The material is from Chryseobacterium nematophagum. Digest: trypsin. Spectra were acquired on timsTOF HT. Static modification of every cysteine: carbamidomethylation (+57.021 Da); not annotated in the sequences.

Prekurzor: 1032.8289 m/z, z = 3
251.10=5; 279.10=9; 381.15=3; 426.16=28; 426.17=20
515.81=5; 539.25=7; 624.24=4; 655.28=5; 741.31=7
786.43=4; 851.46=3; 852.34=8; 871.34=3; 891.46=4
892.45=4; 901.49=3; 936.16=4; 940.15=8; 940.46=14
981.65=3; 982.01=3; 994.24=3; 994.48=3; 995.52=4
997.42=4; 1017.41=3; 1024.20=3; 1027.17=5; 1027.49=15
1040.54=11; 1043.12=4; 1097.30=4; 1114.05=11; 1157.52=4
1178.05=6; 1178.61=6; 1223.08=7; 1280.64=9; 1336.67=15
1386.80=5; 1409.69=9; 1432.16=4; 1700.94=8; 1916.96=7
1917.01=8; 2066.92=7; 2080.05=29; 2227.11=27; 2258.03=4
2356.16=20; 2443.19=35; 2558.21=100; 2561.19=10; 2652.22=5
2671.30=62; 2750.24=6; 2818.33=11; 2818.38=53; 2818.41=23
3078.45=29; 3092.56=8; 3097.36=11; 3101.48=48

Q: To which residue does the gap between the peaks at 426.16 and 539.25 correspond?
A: The interval measures 113.09 and matches leucine or isoleucine (L/I), residue mass 113.08.

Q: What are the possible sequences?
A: DYFIDSEFYTDEGEKIDKPTQEVISK
Reliability: 99%
Not ruled out: none in contention

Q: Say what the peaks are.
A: y8 = 901.49, y14^2 = 786.43, y15 = 1700.94, y17 = 1916.96, y18 = 2080.05, y18^2 = 1040.54, y19 = 2227.11, y19^2 = 1114.05, y20 = 2356.16, y21 = 2443.19, y22 = 2558.21, y23 = 2671.30, y24 = 2818.38, y24^2 = 1409.69, y25^3 = 994.48, b2 = 279.10, b3 = 426.16, b4 = 539.25, b6 = 741.31, b8 = 1017.41, b23 = 2750.24, b24^2 = 1432.16, b7-H2O = 852.34, a2 = 251.10